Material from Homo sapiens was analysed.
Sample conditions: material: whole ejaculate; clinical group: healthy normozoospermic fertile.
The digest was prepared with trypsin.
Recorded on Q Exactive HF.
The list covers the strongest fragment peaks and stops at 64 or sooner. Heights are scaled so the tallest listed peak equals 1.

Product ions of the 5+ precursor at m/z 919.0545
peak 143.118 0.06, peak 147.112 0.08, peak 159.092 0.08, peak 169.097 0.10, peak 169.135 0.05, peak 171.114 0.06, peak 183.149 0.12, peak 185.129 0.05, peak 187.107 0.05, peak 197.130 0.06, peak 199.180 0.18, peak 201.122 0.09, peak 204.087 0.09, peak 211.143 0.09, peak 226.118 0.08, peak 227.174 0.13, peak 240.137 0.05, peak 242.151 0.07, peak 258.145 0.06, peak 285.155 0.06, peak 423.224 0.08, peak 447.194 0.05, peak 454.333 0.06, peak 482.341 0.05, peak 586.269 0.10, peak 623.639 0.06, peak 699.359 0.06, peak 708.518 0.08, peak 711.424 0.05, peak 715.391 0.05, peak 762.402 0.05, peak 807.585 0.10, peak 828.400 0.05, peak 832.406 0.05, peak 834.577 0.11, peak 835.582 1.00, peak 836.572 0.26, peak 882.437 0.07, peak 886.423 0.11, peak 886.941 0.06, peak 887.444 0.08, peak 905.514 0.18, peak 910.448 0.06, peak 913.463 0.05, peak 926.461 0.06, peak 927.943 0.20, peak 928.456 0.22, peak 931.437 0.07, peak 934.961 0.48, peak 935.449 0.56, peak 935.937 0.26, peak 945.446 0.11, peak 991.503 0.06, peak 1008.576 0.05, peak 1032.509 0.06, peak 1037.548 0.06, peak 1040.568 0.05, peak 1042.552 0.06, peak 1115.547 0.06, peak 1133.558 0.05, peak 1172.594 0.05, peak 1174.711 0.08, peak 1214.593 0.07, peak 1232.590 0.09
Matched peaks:
m/z 147.112: y1
m/z 199.180: a2
m/z 227.174: b2
m/z 258.145: y2-H2O
m/z 285.155: internal NGL
m/z 423.224: y3
m/z 447.194: internal M[+15.9949]ALD
m/z 623.639: y15+++
m/z 699.359: y5
m/z 828.400: y6
m/z 886.423: y14++
m/z 931.437: b8
m/z 934.961: y15++
m/z 991.503: y16++
m/z 1032.509: b19++
m/z 1042.552: y8
m/z 1133.558: y19++
m/z 1214.593: b11-H2O
m/z 1232.590: b11
Leading candidate: LIMYSAHDTTVSGLQM[+15.9949]ALDVYNGLLPPYASC[+71.0371]HLTELYFEK - very weak
Observed mass: 4590.236 Da